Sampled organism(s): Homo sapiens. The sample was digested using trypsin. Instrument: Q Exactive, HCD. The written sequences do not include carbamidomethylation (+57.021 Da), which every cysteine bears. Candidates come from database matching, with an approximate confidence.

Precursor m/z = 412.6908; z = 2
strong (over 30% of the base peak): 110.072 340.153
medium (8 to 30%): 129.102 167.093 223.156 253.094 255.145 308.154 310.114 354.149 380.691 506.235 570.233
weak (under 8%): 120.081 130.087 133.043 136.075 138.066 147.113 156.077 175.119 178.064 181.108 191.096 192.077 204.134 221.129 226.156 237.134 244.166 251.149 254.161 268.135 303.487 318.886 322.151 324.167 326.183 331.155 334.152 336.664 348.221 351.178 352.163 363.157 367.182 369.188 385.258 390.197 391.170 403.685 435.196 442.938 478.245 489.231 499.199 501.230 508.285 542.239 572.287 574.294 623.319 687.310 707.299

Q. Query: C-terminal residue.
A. V, that is, valine.

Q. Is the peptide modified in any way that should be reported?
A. Yes, the peptide has oxidation on M4.

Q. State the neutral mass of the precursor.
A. First m/z − 1.00728, then × 2: 823.367 Da.

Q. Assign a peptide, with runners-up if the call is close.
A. HDVM[Oxidation]AHV
Confidence in the match: secure

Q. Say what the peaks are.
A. Imm-H (110.072), y2-H2O (237.134), b2 (253.094), y2 (255.145), a3 (324.167), y3 (326.183), b3-H2O (334.152), b3 (352.163), b6++ (354.149), parent-CH4SO++ (380.691), parent-H2O++ (403.685), b4 (499.199), b5-CH4SO (506.235), y5-CH4SO (508.285), a5 (542.239), b5 (570.233), y5 (572.287), y6-CH4SO (623.319), y6 (687.310), b6 (707.299)